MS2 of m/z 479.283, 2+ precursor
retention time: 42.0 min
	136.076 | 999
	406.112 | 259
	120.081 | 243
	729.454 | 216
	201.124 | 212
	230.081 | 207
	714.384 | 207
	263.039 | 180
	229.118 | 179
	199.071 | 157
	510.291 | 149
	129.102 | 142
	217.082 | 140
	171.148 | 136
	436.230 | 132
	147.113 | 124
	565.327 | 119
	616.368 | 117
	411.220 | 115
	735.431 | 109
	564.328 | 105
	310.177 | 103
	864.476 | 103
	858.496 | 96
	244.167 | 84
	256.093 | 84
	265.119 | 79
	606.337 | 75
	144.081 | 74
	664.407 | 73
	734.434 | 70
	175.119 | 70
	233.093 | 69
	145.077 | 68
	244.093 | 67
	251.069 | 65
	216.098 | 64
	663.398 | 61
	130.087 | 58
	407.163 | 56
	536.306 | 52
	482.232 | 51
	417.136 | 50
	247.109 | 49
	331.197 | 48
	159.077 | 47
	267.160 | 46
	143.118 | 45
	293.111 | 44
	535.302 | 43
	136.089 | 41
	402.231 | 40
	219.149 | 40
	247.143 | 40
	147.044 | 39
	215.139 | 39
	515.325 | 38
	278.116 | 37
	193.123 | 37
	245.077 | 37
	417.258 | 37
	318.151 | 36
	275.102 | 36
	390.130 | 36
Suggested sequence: VELTIASPK [0.99]
Modifications: none
Chemical formula: C43H76N10O14
Monoisotopic mass: 956.5542 Da
Intensity explained: 20%
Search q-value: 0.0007
Protein's organism: Aspergillus oryzae
Neutral mass: 956.551 Da
Order not fixed by the main ion series: none
Annotation: y1-H2O+ at 129.102, y1-NH3+ at 130.087, y1+ at 147.113, a2+ at 201.124, b2+ at 229.118, y2+ at 244.167, y3+ at 331.197, y4+ at 402.231, y5+ at 515.325, y6+ at 616.368, y7+ at 729.454, y8+ at 858.496

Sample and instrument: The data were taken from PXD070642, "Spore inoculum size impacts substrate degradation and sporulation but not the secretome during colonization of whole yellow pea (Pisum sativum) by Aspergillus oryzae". Species in the dataset: Lathyrus oleraceus and Aspergillus oryzae RIB40. Aqueous extracts of colonized peas; SDC lysis, TCEP/CAA reduction-alkylation, Lys-C/trypsin digestion, C18 cleanup; nanoLC C18 85 min gradient, Orbitrap Exploris 480 DDA HCD, technical triplicates. Sample details: material: aqueous extract of colonized pea; time: 7 days; medium: whole yellow pea (solid-state fermentation). The digestion used trypsin. Instrument: Orbitrap Exploris 480.